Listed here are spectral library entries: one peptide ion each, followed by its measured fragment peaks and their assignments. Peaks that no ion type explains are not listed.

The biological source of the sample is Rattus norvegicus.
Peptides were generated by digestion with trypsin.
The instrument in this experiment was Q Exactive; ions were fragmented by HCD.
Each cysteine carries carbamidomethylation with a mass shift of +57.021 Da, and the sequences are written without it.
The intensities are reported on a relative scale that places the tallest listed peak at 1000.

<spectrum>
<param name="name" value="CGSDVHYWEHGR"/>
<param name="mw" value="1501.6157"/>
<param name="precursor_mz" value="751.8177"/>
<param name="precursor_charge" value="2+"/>
<mz>175.119 218.061 232.142 237.135 369.202 402.107 420.122 498.246 628.253 656.250 684.325 742.814 743.309 819.311 847.383 984.441 1083.517 1198.542</mz>
<RelativeIntensity>847 233 235 150 484 107 509 281 311 349 672 113 254 167 1000 899 233 115</RelativeIntensity>
<annotation>"y1" "b2" "y2" "VH internal" "y3" "b4-H2O" "b4" "y4" "a6" "b6" "y5" "prec-H2O^2" "prec-NH3^2" "b7" "y6" "y7" "y8" "y9"</annotation>
</spectrum>
Confidence in the match: 0.99

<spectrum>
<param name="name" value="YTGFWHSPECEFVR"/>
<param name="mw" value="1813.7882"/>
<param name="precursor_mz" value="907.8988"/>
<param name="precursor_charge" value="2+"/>
<mz>159.092 175.119 225.098 237.123 247.107 265.119 296.150 304.129 306.143 322.139 324.144 334.155 411.177 421.256 441.213 469.208 471.215 492.224 571.758 580.762 627.292 637.267 655.289 664.797 665.288 673.803 710.328 747.331 764.350 774.339 775.841 792.345 817.365 826.365 839.380 851.383 861.360 879.376 898.895 936.423 1005.445 1006.432 1023.455 1142.504 1143.488 1160.513 1346.592 1394.542 1550.686</mz>
<RelativeIntensity>155 160 131 55 50 115 38 163 54 90 105 24 40 79 236 109 22 42 59 85 108 28 102 22 38 62 102 38 155 36 72 211 25 44 34 54 66 159 131 907 39 40 1000 42 48 691 224 24 56</RelativeIntensity>
<annotation>"imm(W)" "y1" "HS internal" "a2" "b2-H2O" "b2" "WH-CO internal" "b3-H2O" "TGF internal" "b3" "WH internal" "FW internal" "WHS internal" "y3" "a4" "b4" "FWH internal" "TGFW internal" "y9-H2O^2" "y9^2" "a5" "b5-H2O" "b5" "y10-H2O^2" "y10-NH3^2" "y10^2" "y5" "y11^2" "a6" "b6-H2O" "y12^2" "b6" "y13-H2O^2" "y13^2" "y6" "a7" "b7-H2O" "b7" "prec-H2O^2" "y7" "y8-H2O" "y8-NH3" "y8" "y9-H2O" "y9-NH3" "y9" "y10" "b11" "y12"</annotation>
</spectrum>
Confidence in the match: 0.99

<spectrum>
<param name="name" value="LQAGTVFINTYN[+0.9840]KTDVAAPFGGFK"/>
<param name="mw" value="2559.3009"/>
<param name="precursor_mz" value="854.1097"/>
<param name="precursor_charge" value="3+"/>
<mz>147.113 200.102 201.124 225.124 228.135 242.150 313.187 351.203 359.173 408.224 652.343 723.375 794.415 893.483 995.996 1008.507 1109.551 1160.084 1237.650 1352.671 1515.766 1616.765 1730.823 1731.834</mz>
<RelativeIntensity>260 102 177 311 110 1000 224 110 121 179 817 272 253 227 114 136 324 267 146 214 131 127 146 229</RelativeIntensity>
<annotation>"y1" "QA internal" "TV internal" "b2-NH3" "IN internal" "b2" "b3" "y3" "PFGG internal" "y4" "y6" "y7" "y8" "y9" "y18^2" "y10" "y11" "y22^2" "y12" "y13" "y14" "y15" "y16" "y16+i"</annotation>
</spectrum>
Confidence in the match: 0.90
Could also be: LQAGTVFIN[+0.9840]TYNKTDVAAPFGGFK (prob. 0.10)